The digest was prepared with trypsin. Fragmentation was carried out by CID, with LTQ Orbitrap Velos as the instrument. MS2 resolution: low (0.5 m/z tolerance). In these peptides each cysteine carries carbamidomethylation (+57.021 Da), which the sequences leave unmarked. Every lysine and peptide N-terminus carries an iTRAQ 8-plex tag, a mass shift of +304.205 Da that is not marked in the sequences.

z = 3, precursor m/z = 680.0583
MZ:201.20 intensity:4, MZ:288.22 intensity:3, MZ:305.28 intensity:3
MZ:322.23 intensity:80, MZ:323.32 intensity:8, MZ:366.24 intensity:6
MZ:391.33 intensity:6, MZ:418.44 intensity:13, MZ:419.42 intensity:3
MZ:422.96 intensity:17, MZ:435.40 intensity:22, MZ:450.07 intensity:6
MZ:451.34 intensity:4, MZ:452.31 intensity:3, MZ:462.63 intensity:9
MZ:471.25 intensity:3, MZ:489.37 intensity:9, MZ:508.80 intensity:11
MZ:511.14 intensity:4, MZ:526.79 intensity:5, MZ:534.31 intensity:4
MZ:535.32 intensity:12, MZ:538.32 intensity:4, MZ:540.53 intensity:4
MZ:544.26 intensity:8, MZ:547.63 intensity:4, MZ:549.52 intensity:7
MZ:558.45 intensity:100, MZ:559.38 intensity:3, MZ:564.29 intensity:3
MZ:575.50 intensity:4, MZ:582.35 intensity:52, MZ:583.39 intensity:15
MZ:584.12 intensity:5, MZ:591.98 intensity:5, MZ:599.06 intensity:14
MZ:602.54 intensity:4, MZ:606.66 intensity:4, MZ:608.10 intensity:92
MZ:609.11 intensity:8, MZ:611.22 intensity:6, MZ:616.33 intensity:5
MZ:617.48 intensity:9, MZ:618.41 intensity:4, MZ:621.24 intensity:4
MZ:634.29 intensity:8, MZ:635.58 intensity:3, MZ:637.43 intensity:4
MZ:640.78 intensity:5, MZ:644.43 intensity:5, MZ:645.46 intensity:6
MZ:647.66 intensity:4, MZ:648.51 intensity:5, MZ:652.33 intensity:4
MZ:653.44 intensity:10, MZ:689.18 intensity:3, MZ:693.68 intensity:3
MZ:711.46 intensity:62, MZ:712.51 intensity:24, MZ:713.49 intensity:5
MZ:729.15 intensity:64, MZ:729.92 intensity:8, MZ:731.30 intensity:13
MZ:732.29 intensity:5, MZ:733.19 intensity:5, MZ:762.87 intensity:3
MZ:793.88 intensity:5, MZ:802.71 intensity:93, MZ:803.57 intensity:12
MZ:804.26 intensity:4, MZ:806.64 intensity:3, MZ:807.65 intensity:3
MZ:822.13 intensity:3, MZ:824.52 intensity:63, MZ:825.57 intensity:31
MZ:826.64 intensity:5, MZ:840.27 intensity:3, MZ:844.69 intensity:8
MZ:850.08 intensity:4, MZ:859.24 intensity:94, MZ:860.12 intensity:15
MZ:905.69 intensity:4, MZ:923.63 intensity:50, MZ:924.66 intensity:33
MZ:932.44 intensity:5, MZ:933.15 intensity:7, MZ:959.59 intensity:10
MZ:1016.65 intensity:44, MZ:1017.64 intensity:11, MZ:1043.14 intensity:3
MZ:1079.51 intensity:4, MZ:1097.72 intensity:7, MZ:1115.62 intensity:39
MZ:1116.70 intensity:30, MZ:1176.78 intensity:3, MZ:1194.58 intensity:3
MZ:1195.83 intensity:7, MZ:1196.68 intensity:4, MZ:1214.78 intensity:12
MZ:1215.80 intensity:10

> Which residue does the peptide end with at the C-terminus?
That is arginine (R).

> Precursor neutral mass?
By the relation M = (m/z − 1.00728) × 3, M is 2037.153 Da.

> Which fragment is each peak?
322.23 = y2 | 435.40 = y3 | 582.35 = y4 | 711.46 = y5 | 824.52 = y6 | 923.63 = y7 | 462.63 = y7++ | 540.53 = y9++ | 418.44 = b1 | 489.37 = b2 | 617.48 = b3 | 844.69 = b5 | 422.96 = b5++ | 959.59 = b6 | 1016.65 = b7 | 508.80 = b7++ | 1115.62 = b8 | 558.45 = b8++ | 1214.78 = b9 | 608.10 = b9++ | 729.15 = b11++ | 802.71 = b12++ | 859.24 = b13++ | 305.28 = y2-NH3 | 1097.72 = b8-H2O | 599.06 = b9-H2O++ | 419.42 = b1 isotope | 583.39 = y4 isotope | 618.41 = b3 isotope | 712.51 = y5 isotope | 825.57 = y6 isotope | 924.66 = y7 isotope | 1017.64 = b7 isotope | 1116.70 = b8 isotope | 1215.80 = b9 isotope

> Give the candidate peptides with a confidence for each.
{"LAQNLDGVVIEFLFR": "99%"}